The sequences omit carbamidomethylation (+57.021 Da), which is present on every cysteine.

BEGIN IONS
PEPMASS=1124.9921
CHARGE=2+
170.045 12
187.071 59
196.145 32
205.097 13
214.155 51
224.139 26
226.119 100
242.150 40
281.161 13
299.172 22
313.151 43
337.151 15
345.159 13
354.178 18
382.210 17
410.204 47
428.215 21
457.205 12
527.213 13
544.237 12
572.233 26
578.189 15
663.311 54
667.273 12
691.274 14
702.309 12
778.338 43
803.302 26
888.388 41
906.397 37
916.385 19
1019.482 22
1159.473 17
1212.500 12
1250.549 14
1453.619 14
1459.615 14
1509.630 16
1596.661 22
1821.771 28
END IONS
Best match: QLGEPQSGSDCAIQDKGDGTW (high, 99%)
Modifications: only the fixed ones
Precursor error: -0.3 ppm
Measured neutral mass: 2247.970 Da
Residues the ladder does not order: Q1-L2, P5-Q6, G8-D10, K16-T20
Fragment assignments:
187.07  int. GE
205.10  y(1)
214.16  a(2)
224.14  b(2)-H2O
226.12  int. PQ
242.15  b(2)
281.16  b(3)-H2O
299.17  b(3)
313.15  int. PQS
345.16  y(3)-H2O
410.20  b(4)-H2O
428.22  b(4)
457.21  int. PQSGS
572.23  int. PQSGSD
663.31  y(6)
778.34  y(7)
888.39  y(8)-H2O
906.40  y(8)
1019.48  y(9)
1159.47  b(11)
1212.50  b(12)-H2O
1250.55  y(11)
1509.63  y(14)
1596.66  y(15)
1821.77  y(17)

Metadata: Derived from Caenorhabditis elegans. Sample details: strain: syp-4::ha(ie29); gfp::cosa-1(meIs8); genotype: HA-tagged SYP-4, GFP-tagged COSA-1; material: meiotic nuclei from germline; time: young adult (48 hours after L1); medium: peptone-enriched nematode growth medium with E. coli OP50; treatment: bait: anti-HA antibody (SYP-4::HA); extract: anti-HA immunoprecipitation, in-gel digestion. Digestion was done with chymotrypsin.